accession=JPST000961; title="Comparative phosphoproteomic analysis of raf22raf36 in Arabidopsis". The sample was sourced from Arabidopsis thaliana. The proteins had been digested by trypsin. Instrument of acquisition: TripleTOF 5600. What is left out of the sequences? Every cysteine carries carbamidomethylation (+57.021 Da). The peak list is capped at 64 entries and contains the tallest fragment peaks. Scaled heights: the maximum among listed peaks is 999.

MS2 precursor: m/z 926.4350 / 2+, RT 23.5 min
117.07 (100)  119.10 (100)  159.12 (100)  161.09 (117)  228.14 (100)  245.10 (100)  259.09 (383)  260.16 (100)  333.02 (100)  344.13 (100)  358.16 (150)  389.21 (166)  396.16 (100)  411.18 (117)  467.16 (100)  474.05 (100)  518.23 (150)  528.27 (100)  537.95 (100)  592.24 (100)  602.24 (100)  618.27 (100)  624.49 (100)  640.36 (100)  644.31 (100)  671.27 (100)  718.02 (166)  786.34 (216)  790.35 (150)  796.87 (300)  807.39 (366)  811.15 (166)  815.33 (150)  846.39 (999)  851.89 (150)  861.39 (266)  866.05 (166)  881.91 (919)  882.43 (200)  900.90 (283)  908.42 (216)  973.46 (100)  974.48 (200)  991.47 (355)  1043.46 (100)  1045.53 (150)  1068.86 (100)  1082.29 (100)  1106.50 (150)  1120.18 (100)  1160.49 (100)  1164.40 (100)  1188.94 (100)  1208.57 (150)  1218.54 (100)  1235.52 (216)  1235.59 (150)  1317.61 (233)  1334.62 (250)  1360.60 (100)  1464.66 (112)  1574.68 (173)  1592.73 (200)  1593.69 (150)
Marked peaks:
161.09 → y2
228.14 → b2
260.16 → y3
358.16 → int. LDE
389.21 → y4
644.31 → b6
790.35 → b7-NH3
861.39 → y8
973.46 → b9-H2O
974.48 → y9
991.47 → b9
1106.50 → b10
1208.57 → y11
1218.54 → b11-NH3
1317.61 → b12-NH3
1334.62 → b12
1574.68 → b14-H2O
1592.73 → b14
Best candidate: NISTNNYALDEVEEVAA
Match probability: 99%
Mods: none | Chemical formula: C78H122N20O32 | Calculated mass: 1850.8534 Da | Precursor error: +1.1 ppm | Intensity explained: 27% | Cleavages seen: 9 of 16 | Observed mass: 1850.855 Da | Specificity: one end was not made by the enzyme